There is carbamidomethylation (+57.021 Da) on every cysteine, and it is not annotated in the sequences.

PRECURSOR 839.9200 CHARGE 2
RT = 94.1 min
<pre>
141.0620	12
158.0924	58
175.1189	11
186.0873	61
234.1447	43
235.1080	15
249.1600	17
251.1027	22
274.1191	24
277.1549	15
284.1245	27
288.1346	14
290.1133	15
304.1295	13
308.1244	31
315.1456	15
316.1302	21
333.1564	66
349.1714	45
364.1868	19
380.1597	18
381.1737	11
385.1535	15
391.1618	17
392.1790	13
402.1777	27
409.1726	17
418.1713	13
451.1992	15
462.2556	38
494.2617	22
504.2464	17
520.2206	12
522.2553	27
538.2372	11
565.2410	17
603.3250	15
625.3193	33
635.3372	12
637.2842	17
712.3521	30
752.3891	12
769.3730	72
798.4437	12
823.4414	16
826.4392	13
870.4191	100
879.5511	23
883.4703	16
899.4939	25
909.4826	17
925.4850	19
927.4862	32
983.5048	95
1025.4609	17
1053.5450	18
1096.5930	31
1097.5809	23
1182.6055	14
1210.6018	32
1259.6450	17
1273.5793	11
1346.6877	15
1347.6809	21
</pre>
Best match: NAFSYIITGSYIDSK 0.99
Modified residues: none
Elemental formula: C77H115N17O25
Precursor error: +0.3 ppm
Intensity explained: 61%
Backbone bonds with an ion: 12 of 14
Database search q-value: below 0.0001
Order not shown by the fragments: N1-A2, S14-K15
Matched peaks:
234.1447 → y2
349.1714 → y3
462.2556 → y4
625.3193 → y5
712.3521 → y6
769.3730 → y7
870.4191 → y8
983.5048 → y9
1096.5930 → y10
1259.6450 → y11
1346.6877 → y12
186.0873 → b2
333.1564 → b3
315.1456 → b3-H2O
316.1302 → b3-NH3
402.1777 → b4-H2O
565.2410 → b5-H2O
158.0924 → a2
235.1080 → FS internal
249.1600 → YI-CO internal
251.1027 → SY internal
277.1549 → YI internal
290.1133 → GSY-H2O internal
308.1244 → GSY internal
364.1868 → SYI internal
392.1790 → YID internal
409.1726 → TGSY internal
1347.6809 → y12 13C

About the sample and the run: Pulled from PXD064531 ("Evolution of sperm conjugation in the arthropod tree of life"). Experimental condition: organism: Cuerna striata; material: spermatostyles (pooled from several males); extract: SDS-PAGE gel slice, in-gel tryptic digest; fraction: gel slice 2. The sample was digested using trypsin. Measurements were performed with Orbitrap Fusion Lumos as the instrument.